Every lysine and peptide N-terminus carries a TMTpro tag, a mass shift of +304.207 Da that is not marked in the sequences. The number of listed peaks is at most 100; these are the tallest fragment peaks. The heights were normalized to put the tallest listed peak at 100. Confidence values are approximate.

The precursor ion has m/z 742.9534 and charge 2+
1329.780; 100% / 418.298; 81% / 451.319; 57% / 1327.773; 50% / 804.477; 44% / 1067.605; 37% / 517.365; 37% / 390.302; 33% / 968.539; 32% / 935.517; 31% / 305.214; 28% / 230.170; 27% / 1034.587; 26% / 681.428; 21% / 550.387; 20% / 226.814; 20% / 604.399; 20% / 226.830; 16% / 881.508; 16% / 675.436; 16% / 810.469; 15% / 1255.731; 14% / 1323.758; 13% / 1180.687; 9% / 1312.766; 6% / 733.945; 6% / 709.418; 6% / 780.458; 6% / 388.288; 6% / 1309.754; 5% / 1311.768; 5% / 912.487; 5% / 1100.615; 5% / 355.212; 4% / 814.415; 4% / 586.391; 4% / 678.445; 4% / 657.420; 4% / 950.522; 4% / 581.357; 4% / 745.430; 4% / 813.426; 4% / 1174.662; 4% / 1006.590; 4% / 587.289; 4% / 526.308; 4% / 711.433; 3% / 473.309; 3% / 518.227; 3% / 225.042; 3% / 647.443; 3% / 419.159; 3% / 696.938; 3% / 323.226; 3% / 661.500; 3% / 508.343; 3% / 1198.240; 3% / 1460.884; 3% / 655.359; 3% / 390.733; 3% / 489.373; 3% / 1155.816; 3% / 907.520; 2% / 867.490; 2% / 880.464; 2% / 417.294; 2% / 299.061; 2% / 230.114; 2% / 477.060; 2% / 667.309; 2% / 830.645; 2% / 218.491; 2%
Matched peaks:
451.319 → y(1) +K
550.387 → y(2) +V
681.428 → y(3) +M
810.469 → y(4) +E
881.508 → y(5) +A
968.539 → y(6) +S
1067.605 → y(7) +V
418.298 → b(1) +I
517.365 → b(2) +V
604.399 → b(3) +S
675.436 → b(4) +A
804.477 → b(5) +E
935.517 → b(6) +M
1034.587 → b(7) +V
950.522 → y(6)-H2O
586.391 → b(3)-H2O
657.420 → b(4)-H2O
390.302 → a(1)
489.373 → a(2)
647.443 → a(4)
907.520 → a(6)
1006.590 → a(7)
733.945 → precursor-H2O++
419.159 → internal-SAEM
305.214 → cleaved tag
Plausible peptides: {"IVSAEMVK": 0.99}
Mods: only the fixed ones; Chemical formula: C54[13C]14H119N11[15N]4O18S; Error: -0.5 ppm; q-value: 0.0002; Taxon: Bdellovibrio bacteriovorus; Residues the ladder does not order: none

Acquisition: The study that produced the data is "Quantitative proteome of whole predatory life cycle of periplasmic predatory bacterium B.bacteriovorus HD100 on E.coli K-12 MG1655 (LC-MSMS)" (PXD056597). Biological source: Bdellovibrio bacteriovorus HD100. Enzyme used for proteolysis: trypsin. Instrument of acquisition: Orbitrap Fusion Lumos.